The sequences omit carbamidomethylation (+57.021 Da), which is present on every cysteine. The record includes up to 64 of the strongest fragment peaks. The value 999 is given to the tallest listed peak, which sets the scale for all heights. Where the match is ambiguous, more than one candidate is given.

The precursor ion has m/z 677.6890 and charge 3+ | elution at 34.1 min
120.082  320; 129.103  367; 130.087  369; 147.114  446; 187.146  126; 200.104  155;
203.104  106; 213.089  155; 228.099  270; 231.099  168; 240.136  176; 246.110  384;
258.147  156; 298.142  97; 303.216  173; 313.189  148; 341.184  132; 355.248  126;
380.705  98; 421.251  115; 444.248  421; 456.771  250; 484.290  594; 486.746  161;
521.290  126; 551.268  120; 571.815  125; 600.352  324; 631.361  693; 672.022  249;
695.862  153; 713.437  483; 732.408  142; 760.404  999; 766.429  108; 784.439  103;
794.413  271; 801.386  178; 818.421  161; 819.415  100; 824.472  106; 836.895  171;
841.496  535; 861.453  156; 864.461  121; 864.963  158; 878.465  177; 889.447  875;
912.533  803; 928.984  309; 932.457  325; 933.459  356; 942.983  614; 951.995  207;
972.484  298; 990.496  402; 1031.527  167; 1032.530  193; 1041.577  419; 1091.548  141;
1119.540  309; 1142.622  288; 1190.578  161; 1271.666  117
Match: RVVEFEETEAQLRPAEK 99%
Formula: C88H143N25O30 | Precursor mass error: +0.9 ppm | Explained intensity: 78% | Bond coverage: 13 of 16 | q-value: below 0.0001 | Taxon: Trichoplusia ni | Order not shown by the fragments: R1-V3, P14-A15
Interpreted peaks: 120.082 F immonium, 129.103 y1-H2O, 130.087 y1-NH3, 147.114 y1, 200.104 internal AQ, 203.104 internal ET-CO, 213.089 internal ET-H2O, 231.099 internal ET, 258.147 y2-H2O, 298.142 internal PAE, 313.189 internal AQL, 355.248 b3, 380.705 b6++, 421.251 y7++, 444.248 y4, 456.771 y8++, 484.290 b4, 486.746 b8-H2O++, 521.290 y9++, 551.268 b9-H2O++, 571.815 y10++, 600.352 y5, 631.361 b5, 672.022 p-NH3+++, 713.437 y6, 732.408 a6, 760.404 b6, 794.413 b13++, 824.472 y7-NH3, 841.496 y7, 861.453 a7, 878.465 b15++, 889.447 b7, 912.533 y8, 928.984 y16-H2O++, 942.983 b16++, 972.484 b8-H2O, 990.496 b8, 1041.577 y9, 1091.548 a9, 1119.540 b9, 1142.622 y10, 1190.578 b10, 1271.666 y11

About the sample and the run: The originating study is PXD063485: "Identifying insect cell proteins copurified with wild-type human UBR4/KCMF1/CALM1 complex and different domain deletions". The sample was prepared from Trichoplusia ni. Conditions of this sample: strain: High Five cells; material: purified recombinant human UBR4/KCMF1/CALM1 complex with copurified insect proteins; extract: HisTrap affinity and size-exclusion purification. Digestion of the proteins employed trypsin. Instrument = Orbitrap Exploris 480; fragmentation = HCD.